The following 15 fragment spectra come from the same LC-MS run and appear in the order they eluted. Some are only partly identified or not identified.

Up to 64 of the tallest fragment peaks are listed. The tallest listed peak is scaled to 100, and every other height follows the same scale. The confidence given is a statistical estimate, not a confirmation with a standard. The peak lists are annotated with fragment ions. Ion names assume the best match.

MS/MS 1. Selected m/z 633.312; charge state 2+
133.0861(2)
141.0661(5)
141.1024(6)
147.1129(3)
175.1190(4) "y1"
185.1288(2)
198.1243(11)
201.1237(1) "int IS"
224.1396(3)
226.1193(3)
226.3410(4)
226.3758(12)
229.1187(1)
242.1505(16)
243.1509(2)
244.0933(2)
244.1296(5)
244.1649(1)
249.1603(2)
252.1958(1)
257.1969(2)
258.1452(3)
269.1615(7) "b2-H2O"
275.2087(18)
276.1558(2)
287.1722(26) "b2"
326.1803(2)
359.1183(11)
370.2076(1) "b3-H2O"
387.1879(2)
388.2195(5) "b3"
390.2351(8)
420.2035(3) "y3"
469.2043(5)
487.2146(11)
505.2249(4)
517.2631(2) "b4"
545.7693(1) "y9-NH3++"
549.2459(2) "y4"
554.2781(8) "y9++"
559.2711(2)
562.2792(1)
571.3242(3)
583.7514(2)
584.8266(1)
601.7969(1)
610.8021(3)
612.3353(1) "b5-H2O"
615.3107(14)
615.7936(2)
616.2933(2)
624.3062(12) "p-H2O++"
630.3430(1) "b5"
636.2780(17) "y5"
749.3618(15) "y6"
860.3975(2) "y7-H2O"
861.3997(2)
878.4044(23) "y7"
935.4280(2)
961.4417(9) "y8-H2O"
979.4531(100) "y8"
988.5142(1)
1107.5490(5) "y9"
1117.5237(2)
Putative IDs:
* [Carbamidomethyl]-TKTEISEMNR	fair

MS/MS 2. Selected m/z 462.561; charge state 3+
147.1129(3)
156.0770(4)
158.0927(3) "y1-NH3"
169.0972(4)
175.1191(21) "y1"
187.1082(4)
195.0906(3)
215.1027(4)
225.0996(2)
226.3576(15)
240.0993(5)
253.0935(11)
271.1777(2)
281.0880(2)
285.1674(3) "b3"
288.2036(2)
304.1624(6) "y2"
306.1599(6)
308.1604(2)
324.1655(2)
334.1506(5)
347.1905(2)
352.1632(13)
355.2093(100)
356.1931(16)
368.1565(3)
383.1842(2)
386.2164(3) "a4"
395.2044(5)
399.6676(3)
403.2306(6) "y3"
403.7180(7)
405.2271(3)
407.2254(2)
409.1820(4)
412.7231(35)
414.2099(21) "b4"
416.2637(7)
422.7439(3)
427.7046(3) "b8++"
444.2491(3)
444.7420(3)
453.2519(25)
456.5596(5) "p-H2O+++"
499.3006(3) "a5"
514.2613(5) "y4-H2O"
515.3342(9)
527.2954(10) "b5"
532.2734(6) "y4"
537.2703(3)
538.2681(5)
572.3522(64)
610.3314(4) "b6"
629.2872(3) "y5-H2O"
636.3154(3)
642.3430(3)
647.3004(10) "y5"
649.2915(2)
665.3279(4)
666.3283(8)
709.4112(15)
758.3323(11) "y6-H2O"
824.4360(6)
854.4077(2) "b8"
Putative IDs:
* RAGELT[Dehydrated]EDEVER	tentative
* RAGELTE[Dehydrated]DEVER	tentative
The peaks do not settle the modification site.

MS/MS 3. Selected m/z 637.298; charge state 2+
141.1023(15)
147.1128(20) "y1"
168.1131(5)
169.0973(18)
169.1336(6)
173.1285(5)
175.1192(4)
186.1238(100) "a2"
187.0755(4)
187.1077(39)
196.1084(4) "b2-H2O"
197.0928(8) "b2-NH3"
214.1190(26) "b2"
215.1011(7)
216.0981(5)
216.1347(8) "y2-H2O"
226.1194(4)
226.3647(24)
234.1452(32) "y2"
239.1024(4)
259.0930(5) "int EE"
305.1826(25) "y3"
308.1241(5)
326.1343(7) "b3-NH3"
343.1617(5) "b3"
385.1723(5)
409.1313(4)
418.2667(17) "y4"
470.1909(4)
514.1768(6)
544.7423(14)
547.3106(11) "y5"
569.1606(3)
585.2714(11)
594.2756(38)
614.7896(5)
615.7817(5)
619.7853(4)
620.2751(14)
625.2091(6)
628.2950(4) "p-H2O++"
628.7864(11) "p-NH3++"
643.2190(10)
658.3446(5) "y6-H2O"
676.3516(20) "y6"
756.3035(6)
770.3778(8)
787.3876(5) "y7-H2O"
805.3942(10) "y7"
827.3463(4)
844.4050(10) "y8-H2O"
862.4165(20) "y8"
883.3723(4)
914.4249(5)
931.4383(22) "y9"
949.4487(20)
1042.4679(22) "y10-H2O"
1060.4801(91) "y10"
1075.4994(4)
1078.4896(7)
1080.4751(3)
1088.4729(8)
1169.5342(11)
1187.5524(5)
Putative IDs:
* NVES[Dehydrated]GEEELASK	fair
* NVE[Dehydrated]SGEEELASK	speculative
The peaks do not settle the modification site.

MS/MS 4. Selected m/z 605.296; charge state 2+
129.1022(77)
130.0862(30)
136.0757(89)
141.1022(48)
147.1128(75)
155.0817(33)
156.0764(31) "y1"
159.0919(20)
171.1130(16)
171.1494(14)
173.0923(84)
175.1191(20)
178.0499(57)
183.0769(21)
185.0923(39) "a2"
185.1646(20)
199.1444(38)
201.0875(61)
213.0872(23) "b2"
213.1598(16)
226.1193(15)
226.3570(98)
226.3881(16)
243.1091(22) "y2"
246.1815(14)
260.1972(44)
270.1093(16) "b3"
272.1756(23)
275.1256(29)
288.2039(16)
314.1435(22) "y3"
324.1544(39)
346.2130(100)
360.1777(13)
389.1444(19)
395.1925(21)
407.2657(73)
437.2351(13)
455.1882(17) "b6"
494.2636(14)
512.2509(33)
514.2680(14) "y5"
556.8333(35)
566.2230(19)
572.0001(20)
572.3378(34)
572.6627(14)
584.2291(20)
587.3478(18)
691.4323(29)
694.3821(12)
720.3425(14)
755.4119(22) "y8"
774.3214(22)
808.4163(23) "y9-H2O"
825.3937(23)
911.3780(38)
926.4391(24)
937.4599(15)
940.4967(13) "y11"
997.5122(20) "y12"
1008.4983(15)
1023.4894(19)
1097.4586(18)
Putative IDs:
* DPGGGAGAITVASH	good
Monoisotopic mass: 1208.5786 Da
Cleavages seen: 7 of 13
Order not shown by the fragments: D1-P2, G4-A6, G7-I9, T10-V11

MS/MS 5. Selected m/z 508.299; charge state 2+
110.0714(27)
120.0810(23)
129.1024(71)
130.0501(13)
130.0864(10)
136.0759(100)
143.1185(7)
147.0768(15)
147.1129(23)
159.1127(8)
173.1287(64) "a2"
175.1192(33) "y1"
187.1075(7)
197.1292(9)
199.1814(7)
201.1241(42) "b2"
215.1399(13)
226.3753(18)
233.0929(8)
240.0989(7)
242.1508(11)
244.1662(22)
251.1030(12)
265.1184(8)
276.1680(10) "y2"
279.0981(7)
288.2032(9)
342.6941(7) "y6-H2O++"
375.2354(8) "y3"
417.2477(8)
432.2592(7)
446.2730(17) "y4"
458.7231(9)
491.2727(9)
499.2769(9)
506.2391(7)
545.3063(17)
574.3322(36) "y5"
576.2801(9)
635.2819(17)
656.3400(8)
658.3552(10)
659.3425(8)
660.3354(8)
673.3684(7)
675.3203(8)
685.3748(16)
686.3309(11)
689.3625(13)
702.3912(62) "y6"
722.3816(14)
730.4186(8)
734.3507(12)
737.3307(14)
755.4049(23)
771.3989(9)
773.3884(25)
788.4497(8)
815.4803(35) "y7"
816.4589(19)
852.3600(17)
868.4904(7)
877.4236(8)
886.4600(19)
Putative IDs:
* SLIQQAVTR	firm
Monoisotopic mass: 1014.5822 Da
Cleavages seen: 7 of 8
Order not shown by the fragments: S1-L2

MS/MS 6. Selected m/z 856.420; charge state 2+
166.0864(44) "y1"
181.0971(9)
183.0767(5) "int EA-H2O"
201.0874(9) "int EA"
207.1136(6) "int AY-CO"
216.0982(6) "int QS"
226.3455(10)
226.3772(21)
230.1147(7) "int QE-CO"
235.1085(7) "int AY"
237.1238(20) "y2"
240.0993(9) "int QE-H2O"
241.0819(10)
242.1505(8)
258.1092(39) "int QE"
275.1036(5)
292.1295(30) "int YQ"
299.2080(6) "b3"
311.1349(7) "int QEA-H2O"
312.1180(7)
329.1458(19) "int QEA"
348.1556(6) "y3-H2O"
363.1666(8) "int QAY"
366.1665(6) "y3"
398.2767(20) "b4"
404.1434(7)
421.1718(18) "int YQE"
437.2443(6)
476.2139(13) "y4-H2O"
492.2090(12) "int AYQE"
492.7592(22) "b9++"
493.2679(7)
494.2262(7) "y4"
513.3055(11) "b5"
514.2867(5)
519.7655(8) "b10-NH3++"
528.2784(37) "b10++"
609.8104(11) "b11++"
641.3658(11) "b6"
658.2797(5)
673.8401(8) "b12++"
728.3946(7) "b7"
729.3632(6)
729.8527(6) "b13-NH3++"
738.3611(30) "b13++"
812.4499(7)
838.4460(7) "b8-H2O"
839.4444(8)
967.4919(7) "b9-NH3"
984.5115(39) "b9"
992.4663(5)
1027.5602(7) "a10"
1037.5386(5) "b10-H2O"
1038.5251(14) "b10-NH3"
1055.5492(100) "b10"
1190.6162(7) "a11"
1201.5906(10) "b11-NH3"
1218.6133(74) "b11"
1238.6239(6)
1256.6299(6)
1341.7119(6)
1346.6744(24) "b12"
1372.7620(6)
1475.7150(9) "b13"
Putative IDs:
* KGIVDQSQQAYQEAF	firm
Monoisotopic mass: 1710.8213 Da
Cleavages seen: 11 of 14
Order not shown by the fragments: K1-I3

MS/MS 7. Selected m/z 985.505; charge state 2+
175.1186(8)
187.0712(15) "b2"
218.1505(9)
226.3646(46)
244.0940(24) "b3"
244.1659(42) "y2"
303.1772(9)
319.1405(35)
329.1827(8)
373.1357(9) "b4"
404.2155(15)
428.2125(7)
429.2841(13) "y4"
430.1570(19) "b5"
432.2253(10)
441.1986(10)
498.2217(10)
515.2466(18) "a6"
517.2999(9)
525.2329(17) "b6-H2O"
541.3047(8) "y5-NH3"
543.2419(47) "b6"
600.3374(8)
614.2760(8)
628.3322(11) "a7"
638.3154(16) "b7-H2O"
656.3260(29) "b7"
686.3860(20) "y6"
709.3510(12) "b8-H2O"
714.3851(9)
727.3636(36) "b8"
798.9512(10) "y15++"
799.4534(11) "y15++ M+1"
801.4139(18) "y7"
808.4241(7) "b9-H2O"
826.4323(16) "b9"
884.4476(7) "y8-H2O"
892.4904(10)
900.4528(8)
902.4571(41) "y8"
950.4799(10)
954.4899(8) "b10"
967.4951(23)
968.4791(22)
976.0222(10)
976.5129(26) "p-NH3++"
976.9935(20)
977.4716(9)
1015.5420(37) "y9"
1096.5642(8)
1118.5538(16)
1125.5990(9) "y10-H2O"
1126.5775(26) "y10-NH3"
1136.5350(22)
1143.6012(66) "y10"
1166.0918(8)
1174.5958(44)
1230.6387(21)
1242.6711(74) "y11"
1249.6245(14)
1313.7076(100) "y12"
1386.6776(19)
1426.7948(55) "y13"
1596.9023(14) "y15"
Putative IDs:
* DAGEGLLAVQITDQEGKPK with an M+1 precursor	good
Monoisotopic mass: 1968.0164 Da
Cleavages seen: 14 of 18
Order not shown by the fragments: D1-A2, Q14-E15, G16-K17, P18-K19

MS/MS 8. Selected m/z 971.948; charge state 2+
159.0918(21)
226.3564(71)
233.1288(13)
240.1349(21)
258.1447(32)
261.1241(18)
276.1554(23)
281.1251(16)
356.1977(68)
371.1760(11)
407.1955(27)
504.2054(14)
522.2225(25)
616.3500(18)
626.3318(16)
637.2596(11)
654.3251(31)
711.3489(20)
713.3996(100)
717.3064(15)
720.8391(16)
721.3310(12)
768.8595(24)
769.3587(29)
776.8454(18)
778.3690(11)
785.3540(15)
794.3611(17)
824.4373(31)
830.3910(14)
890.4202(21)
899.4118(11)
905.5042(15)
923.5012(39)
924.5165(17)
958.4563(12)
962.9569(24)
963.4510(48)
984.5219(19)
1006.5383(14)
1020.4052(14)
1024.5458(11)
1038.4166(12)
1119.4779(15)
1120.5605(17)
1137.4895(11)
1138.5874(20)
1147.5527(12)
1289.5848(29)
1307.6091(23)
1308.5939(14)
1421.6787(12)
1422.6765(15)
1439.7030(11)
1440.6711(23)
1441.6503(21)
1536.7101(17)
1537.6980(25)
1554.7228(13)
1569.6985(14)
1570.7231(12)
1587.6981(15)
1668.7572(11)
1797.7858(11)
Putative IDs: no reliable match

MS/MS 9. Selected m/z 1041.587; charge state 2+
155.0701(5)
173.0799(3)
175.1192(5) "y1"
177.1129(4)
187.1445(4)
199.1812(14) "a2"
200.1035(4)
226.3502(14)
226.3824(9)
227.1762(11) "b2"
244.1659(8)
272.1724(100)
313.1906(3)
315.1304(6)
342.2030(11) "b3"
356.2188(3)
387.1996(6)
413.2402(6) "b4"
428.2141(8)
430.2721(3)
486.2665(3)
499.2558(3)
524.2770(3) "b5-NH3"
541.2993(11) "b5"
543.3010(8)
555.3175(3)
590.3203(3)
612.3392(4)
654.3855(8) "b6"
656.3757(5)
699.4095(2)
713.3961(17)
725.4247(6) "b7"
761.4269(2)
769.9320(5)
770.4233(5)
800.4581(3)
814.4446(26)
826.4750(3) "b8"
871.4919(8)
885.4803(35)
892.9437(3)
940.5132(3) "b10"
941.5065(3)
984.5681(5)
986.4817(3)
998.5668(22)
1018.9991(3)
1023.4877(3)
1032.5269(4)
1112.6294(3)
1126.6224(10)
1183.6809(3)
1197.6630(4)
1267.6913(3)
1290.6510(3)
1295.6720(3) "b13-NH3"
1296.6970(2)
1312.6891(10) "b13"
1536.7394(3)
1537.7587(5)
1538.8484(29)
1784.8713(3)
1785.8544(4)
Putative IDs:
* LLDAQLATGGLVC[Carbamidomethyl]PARRLR with an M+2 precursor	good
Monoisotopic mass: 2079.1735 Da
Cleavages seen: 10 of 18
Order not shown by the fragments: L11-C13, P14-L18

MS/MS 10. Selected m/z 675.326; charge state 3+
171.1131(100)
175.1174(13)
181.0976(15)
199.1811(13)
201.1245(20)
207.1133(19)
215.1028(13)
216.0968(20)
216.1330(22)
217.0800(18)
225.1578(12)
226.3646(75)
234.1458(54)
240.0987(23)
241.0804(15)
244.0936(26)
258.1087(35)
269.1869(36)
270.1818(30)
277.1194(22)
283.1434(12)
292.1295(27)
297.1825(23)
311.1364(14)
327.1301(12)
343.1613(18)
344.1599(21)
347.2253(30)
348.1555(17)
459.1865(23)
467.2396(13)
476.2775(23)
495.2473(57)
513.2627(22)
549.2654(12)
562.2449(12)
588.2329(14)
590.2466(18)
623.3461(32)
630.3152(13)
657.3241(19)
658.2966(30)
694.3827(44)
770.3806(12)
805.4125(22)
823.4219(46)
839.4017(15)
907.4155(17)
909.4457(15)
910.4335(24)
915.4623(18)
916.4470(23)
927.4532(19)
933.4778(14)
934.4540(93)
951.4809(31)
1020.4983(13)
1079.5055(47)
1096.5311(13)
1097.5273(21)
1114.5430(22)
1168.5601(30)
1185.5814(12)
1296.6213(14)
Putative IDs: no confident match

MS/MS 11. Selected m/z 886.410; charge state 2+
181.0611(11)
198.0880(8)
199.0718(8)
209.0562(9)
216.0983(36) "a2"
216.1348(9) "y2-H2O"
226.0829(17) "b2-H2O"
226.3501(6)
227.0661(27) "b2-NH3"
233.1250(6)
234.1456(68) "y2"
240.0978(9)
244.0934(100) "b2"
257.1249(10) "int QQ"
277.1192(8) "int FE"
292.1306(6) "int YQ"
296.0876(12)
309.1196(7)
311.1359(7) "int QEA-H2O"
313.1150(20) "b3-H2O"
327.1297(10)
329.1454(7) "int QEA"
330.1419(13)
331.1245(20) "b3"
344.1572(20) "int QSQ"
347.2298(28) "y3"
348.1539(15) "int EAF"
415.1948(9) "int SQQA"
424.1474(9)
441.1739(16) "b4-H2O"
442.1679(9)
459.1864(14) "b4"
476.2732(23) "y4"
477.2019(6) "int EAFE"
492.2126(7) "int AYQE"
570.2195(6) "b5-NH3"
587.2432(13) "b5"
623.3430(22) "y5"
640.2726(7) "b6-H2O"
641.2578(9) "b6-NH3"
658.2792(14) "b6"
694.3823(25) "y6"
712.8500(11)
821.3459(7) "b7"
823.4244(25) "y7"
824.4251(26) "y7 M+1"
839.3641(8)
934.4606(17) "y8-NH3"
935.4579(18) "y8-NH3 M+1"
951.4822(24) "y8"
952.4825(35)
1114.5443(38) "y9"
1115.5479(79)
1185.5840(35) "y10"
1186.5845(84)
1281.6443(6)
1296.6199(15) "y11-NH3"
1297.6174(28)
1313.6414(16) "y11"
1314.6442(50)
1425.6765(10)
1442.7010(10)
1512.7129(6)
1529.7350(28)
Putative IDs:
* DQSQQAYQEAFEISK	firm
Monoisotopic mass: 1770.8061 Da
Cleavages seen: 12 of 14
Order not shown by the fragments: D1-Q2, S14-K15

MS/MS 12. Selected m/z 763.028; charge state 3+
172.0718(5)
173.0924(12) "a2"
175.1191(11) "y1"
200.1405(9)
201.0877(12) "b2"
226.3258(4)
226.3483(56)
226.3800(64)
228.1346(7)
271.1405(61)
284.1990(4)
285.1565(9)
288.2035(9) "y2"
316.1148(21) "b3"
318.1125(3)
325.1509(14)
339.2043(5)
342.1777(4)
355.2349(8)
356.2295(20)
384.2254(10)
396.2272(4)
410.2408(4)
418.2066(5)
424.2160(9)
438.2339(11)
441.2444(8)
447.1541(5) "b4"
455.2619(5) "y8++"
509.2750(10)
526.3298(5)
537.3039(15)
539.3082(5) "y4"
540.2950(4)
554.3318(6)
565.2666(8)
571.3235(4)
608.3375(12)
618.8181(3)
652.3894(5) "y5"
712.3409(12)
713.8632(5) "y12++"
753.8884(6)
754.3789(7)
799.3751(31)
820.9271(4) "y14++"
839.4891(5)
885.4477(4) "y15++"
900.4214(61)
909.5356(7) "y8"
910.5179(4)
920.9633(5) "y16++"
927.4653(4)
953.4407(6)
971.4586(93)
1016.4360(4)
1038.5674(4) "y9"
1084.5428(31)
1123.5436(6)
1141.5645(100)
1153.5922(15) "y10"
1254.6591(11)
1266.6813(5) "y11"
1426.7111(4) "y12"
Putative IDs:
* AEDMAELTC[Carbamidomethyl]LN[Deamidated]EASVLHNLR	firm
Monoisotopic mass: 2286.0620 Da
Cleavages seen: 14 of 19
Order not shown by the fragments: A1-E2, L7-T8, A13-V15, H17-N18

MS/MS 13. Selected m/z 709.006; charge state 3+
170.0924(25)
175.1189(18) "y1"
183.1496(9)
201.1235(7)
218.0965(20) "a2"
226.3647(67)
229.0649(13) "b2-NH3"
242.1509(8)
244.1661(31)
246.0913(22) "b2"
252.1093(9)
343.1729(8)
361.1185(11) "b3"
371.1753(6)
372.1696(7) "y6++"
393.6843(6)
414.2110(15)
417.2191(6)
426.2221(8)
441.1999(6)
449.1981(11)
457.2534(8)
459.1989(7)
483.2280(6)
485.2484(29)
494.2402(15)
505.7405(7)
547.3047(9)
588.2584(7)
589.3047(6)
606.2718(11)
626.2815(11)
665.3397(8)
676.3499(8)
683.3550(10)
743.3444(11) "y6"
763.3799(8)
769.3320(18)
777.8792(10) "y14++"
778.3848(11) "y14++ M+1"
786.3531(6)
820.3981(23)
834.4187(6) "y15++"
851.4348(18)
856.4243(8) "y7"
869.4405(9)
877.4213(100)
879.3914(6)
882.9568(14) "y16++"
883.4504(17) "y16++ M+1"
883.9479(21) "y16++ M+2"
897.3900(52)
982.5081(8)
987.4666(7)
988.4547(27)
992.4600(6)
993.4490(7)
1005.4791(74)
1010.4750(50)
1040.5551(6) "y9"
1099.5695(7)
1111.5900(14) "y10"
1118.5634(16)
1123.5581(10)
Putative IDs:
* NMDPLNDN[Deamidated]VAALLHQSTDR	tentative
* NMDPLN[Deamidated]DNVAALLHQSTDR	tentative
The peaks do not settle the modification site.

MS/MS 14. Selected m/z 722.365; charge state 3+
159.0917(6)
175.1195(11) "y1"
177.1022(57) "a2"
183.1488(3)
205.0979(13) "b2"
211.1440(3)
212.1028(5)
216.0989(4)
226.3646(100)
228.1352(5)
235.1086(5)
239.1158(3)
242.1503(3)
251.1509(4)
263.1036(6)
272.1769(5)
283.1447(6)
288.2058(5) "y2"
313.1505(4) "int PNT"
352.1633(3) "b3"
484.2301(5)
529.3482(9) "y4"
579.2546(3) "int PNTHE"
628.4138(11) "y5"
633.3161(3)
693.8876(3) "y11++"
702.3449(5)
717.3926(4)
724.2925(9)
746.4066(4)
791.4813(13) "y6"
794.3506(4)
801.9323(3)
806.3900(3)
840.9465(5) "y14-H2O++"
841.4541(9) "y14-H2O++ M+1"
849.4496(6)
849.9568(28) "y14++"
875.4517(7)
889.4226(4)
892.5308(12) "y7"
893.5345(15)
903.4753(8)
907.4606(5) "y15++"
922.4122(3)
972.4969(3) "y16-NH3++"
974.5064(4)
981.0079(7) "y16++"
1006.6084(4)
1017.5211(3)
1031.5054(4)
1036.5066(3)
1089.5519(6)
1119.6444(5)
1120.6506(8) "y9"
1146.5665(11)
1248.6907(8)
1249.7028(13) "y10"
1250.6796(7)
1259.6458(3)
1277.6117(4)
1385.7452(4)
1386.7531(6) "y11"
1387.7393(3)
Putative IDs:
* GFFDPNTHEN[Deamidated]LTYVQLLR	good
* GFFDPN[Deamidated]THENLTYVQLLR	speculative
The peaks do not settle the modification site.
Monoisotopic mass: 2164.0589 Da
Cleavages seen: 12 of 17
Order not shown by the fragments: G1-F2, P5-T7, N10-L11, Q15-L16

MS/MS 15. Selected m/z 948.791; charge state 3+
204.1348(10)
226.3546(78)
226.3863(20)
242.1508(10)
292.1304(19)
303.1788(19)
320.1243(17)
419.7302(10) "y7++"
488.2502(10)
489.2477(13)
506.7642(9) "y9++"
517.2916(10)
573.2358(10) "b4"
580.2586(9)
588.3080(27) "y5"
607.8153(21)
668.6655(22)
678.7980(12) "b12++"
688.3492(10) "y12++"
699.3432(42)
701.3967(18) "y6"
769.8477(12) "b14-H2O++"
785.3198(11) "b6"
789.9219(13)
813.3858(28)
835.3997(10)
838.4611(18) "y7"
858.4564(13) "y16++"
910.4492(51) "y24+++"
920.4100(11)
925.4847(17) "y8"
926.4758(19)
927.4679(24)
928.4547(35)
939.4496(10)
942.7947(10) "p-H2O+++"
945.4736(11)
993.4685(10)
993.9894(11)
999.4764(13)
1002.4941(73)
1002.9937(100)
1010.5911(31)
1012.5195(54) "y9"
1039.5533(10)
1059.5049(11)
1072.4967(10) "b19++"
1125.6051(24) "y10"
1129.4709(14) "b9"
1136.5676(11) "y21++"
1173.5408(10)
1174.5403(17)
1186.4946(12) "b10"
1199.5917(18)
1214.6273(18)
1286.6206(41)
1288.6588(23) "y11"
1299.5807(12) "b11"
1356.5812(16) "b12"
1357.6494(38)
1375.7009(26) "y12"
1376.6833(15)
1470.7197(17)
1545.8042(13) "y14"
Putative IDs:
* N[Deamidated]WRDPDQTDGLGLSYLSSHIANVER	good
Monoisotopic mass: 2843.3474 Da
Cleavages seen: 15 of 24
Order not shown by the fragments: W2-D4, P5-D6, Q7-D9, A21-R25

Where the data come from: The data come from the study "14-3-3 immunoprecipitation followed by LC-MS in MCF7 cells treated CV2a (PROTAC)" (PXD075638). The origin of the sample is Homo sapiens. Conditions of this sample: strain: MCF7; material: cells; extract: pan-14-3-3 immunoprecipitation. The digestion used trypsin. Instrument used: Orbitrap Exploris 480. Fragmentation used: HCD.